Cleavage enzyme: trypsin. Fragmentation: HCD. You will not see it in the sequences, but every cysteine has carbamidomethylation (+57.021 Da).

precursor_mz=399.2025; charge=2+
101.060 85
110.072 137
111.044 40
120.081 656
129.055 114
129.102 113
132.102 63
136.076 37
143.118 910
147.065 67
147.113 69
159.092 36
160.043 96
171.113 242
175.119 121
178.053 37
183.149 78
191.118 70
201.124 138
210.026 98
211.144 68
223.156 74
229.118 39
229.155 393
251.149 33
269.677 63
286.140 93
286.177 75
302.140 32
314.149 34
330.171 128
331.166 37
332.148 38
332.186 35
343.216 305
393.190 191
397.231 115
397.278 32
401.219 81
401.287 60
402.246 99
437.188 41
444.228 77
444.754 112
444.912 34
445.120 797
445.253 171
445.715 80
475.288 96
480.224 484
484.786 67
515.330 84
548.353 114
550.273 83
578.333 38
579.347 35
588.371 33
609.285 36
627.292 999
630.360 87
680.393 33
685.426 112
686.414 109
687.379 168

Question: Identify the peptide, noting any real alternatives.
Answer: GIFSSMR 85%

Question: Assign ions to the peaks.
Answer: immonium F at 120.081 | a2 at 143.118 | b2 at 171.113 | y1 at 175.119 | y5 2+ at 314.149 | y3 at 393.190 | y4 at 480.224 | y5-H2O at 609.285 | y5 at 627.292